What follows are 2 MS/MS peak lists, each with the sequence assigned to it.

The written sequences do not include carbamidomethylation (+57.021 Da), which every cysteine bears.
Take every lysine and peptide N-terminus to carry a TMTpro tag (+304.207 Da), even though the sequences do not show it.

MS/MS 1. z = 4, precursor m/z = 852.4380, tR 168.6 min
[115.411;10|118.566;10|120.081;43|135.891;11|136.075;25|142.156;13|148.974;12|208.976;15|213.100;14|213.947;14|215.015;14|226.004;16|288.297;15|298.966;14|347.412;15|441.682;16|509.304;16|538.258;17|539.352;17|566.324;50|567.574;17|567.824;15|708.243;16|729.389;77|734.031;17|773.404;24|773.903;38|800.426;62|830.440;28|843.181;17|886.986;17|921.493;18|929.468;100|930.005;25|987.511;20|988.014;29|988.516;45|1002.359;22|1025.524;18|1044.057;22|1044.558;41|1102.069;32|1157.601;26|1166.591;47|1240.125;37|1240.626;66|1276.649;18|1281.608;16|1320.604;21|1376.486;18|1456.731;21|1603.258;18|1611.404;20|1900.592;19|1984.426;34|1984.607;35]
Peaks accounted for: 773.404: y14^2 | 930.005: y17^2 | 987.511: y18^2 | 1044.057: y19^2 | 509.304: b2 | 566.324: b3 | 729.389: b4 | 800.426: b5 | 929.468: b6 | 1320.604: b9 | 921.493: y17-NH3^2 | 120.081: imm. F | 136.075: imm. Y | 773.903: y14^2 iso1 | 988.014: y18^2 iso1 | 988.516: y18^2 iso2 | 1044.558: y19^2 iso1
Possible identities: {"GFGYAEFEDLDSLLSALSLNEESLGNRR": "fairly high"}
Modified residues: only the fixed ones; Intensity explained: 45%; Backbone bonds with an ion: 9 of 27

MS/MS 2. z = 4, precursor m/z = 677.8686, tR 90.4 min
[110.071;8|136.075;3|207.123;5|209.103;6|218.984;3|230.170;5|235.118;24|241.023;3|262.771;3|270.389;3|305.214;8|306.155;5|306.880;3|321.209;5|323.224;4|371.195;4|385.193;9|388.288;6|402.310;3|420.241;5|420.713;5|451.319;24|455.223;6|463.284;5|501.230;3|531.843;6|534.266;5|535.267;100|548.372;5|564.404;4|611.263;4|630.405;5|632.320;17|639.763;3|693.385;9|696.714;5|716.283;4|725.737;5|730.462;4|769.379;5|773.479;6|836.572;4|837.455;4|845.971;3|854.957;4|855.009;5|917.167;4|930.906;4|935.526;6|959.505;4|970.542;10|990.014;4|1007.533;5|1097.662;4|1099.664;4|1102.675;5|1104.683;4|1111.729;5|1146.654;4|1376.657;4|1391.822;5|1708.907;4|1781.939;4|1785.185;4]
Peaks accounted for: 451.319: y1 | 564.404: y2 | 1111.729: y4 | 773.479: y8^2 | 855.009: y9^2 | 970.542: y11^2 | 420.241: b1 | 535.267: b2 | 632.320: b3 | 769.379: b4 | 385.193: b4^2 | 420.713: b5^2 | 207.123: int PH-CO | 209.103: int HA | 235.118: int PH | 306.155: int PHA | 716.283: int PHACYS | 110.071: imm. H | 136.075: imm. Y | 305.214: intact tag
Possible identities: {"DDPHACYSTVFDKLK": "high"}
Modified residues: only the fixed ones; Intensity explained: 57%; Backbone bonds with an ion: 10 of 14

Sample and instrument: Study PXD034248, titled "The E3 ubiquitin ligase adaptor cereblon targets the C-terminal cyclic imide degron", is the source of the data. The sample comes from Homo sapiens. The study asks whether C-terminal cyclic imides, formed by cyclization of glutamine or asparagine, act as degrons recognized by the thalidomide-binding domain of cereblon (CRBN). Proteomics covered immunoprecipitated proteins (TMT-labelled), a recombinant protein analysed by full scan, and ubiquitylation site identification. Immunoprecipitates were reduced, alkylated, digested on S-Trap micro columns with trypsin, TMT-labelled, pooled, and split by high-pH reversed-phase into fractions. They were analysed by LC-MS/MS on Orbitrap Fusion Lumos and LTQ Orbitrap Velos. Proteolysis: trypsin. Fragmented using HCD.